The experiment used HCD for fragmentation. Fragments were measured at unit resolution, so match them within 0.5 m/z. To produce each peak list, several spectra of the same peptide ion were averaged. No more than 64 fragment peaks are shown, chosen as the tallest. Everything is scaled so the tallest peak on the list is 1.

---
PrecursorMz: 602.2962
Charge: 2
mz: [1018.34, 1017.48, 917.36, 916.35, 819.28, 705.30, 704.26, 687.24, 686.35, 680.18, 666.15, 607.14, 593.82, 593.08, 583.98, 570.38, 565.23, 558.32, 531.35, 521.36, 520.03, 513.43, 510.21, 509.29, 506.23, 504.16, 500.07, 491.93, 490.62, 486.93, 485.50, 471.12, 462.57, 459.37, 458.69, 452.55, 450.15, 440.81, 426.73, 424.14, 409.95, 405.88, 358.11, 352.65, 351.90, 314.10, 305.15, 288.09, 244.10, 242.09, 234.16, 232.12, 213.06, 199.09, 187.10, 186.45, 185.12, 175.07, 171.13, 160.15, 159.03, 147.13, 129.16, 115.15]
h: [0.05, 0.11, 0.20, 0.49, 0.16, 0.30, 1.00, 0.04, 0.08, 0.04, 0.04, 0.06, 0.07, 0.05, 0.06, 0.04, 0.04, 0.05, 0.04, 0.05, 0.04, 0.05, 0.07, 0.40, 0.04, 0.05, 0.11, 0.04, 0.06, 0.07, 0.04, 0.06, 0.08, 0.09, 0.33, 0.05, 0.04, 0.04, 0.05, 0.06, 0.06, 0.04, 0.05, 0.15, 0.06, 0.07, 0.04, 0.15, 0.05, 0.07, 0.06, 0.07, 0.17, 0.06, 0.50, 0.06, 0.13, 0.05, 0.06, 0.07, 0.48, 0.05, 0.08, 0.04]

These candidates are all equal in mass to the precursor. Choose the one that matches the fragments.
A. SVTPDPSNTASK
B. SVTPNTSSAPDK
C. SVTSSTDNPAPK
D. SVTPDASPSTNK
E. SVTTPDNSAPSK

A

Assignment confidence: secure, 99%
Fragment ions:
mz,ion
147.13,y1
159.03,a2
187.10,b2
234.16,y2
288.09,b3
305.15,y3
352.65,y7(2+)
458.69,y9(2+)
500.07,b5
509.29,y10(2+)
607.14,y6
666.15,b7-H2O
686.35,y7-H2O
704.26,y7
705.30,y7 iso1
819.28,y8
916.35,y9
917.36,y9 iso1
1017.48,y10
1018.34,y10 iso1